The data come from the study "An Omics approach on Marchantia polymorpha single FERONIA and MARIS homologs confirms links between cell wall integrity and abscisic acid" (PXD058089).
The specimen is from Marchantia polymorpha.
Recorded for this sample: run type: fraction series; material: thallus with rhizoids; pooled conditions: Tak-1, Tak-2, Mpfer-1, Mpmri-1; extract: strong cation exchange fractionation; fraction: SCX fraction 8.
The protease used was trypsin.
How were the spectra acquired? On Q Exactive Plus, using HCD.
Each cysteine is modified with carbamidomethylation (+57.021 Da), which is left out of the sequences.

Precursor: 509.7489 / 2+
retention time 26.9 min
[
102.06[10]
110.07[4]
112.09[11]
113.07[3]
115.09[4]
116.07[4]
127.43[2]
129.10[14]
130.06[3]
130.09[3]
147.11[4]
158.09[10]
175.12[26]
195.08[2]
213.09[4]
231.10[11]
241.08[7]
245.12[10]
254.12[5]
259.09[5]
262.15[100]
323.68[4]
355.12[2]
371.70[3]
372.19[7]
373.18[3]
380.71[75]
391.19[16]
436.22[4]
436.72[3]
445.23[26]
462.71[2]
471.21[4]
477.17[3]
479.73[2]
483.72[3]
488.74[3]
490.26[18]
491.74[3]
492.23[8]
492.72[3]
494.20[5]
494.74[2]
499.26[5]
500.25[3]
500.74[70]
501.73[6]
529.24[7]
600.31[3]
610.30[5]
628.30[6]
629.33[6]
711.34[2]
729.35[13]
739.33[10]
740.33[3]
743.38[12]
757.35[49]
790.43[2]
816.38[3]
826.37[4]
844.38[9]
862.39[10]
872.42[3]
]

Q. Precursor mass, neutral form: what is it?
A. 1017.483 Da, obtained as 2 × (m/z − 1.00728).

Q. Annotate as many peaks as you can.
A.
- y1, 175.12
- y2, 262.15
- y3, 391.19
- y4, 490.26
- y5++, 323.68
- y6++, 380.71
- y7++, 445.23
- b2, 259.09
- b4, 529.24
- b5, 628.30
- b6, 757.35
- b7, 844.38
- y1-NH3, 158.09
- y2-NH3, 245.12
- y3-H2O, 373.18
- y5-NH3, 629.33
- y6-NH3, 743.38
- y6-H2O++, 371.70
- y6-NH3++, 372.19
- y7-NH3, 872.42
- y7-H2O++, 436.22
- y7-NH3++, 436.72
- b2-H2O, 241.08
- b3-H2O, 355.12
- b5-H2O, 610.30
- b6-H2O, 739.33
- b7-H2O, 826.37
- a1, 102.06
- a2, 231.10
- a5, 600.31
- a6, 729.35
- a7, 816.38
- precursor-H2O++, 500.74
- int. ENRV, 499.26
- imm. R-NH3, 112.09

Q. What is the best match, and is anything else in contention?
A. EENRVESR
Confidence: 99%
Close rivals: none in contention

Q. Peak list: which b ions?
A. b2, b4, b5, b6 and b7.

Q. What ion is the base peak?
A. Ion y2 is the peak at m/z 262.15: the last 2 residues (SR), charge 1+.